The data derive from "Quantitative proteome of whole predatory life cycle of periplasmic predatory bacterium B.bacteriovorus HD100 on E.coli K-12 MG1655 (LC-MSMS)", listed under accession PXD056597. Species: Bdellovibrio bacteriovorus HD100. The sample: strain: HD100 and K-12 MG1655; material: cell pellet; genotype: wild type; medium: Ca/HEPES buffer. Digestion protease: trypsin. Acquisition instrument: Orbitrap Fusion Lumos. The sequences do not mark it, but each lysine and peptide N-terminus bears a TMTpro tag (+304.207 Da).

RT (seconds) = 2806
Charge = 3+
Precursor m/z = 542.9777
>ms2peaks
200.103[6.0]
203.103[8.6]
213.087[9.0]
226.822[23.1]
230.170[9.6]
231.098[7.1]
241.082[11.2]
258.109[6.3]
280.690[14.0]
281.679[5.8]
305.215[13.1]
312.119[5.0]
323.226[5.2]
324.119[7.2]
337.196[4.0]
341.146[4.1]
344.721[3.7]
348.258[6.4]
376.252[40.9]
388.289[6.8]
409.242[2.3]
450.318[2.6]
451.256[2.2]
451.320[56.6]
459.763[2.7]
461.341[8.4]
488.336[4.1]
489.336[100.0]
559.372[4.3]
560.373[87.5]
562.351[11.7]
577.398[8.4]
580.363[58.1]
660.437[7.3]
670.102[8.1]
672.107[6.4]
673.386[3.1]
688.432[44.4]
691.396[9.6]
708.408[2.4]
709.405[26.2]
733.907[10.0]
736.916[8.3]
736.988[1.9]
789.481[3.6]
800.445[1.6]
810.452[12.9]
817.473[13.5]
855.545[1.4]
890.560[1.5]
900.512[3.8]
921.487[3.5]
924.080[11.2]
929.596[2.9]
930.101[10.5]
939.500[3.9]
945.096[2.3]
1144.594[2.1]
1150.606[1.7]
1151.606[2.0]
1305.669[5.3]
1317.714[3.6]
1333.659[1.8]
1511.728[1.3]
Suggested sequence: AIAQETEEK
Reliability: secure, 99%
Next best: none
Precursor error: -0.5 ppm
Cleavages seen: 8 of 8
Organism: Bdellovibrio bacteriovorus
Residues whose order the peaks leave open: none
Interpreted peaks:
451.320 y1+
580.363 y2+
709.405 y3+
810.452 y4+
939.500 y5+
376.252 b1+
489.336 b2+
560.373 b3+
688.432 b4+
817.473 b5+
562.351 y2-H2O+
281.679 y2-H2O++
691.396 y3-H2O+
921.487 y5-H2O+
800.445 b5-NH3+
900.512 b6-H2O+
348.258 a1+
461.341 a2+
660.437 a4+
789.481 a5+
200.103 int. AQ
203.103 int. ET-CO
213.087 int. ET-H2O
231.098 int. ET
258.109 int. QE
305.215 cleaved tag